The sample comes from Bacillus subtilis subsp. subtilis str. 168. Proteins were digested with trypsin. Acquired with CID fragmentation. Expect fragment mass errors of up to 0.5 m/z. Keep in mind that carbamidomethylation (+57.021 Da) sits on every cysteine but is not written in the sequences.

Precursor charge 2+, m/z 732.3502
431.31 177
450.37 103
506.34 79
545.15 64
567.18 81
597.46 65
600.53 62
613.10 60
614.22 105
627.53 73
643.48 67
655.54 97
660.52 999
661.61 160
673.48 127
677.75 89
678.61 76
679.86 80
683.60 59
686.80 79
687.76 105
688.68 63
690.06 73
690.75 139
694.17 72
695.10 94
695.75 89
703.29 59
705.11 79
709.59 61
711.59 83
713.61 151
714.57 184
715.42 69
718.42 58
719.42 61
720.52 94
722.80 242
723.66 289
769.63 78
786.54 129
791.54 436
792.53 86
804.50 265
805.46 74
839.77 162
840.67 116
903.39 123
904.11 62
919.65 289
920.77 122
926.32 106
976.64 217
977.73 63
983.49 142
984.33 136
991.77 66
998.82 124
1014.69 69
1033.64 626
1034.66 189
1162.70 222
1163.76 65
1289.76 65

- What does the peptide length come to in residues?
  13 residues.

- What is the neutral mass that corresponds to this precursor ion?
  From (m/z − 1.00728) × 2 we get 1462.686 Da.

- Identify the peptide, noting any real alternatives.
  PGFEGGQMPLFQR
Probability: 0.90

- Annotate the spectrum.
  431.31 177 b4
450.37 103 y3
506.34 79 unknown
545.15 64 unknown
567.18 81 unknown
597.46 65 unknown
600.53 62 unknown
613.10 60 unknown
614.22 105 unknown
627.53 73 unknown
643.48 67 y5-NH3
655.54 97 y11(2+) or b7-H2O
660.52 999 y5
661.61 160 y5 13C
673.48 127 b7
677.75 89 unknown
678.61 76 unknown
679.86 80 unknown
683.60 59 unknown
686.80 79 unknown
687.76 105 unknown
688.68 63 unknown
690.06 73 unknown
690.75 139 unknown
694.17 72 unknown
695.10 94 unknown
695.75 89 unknown
703.29 59 unknown
705.11 79 unknown
709.59 61 unknown
711.59 83 unknown
713.61 151 unknown
714.57 184 unknown
715.42 69 unknown
718.42 58 unknown
719.42 61 unknown
720.52 94 unknown
722.80 242 unknown
723.66 289 precursor-H2O(2+)
769.63 78 unknown
786.54 129 b8-H2O
791.54 436 y6
792.53 86 y6 13C
804.50 265 b8
805.46 74 b8 13C
839.77 162 unknown
840.67 116 unknown
903.39 123 unknown
904.11 62 unknown
919.65 289 y7
920.77 122 y7 13C
926.32 106 unknown
976.64 217 y8
977.73 63 y8 13C
983.49 142 unknown
984.33 136 unknown
991.77 66 unknown
998.82 124 unknown
1014.69 69 b10
1033.64 626 y9
1034.66 189 y9 13C
1162.70 222 y10
1163.76 65 y10 13C
1289.76 65 b12

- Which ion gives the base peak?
  The identity of the m/z 660.52 peak is y5: the last 5 residues (PLFQR), charge 1+.

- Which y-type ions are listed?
  y3, y5, y6, y7, y8, y9 and y10.

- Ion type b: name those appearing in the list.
  b4, b7, b8, b10 and b12.

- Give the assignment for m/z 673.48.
  The peak at m/z 673.48 is the ion b7, which here means the first 7 residues (PGFEGGQ), charge 1+.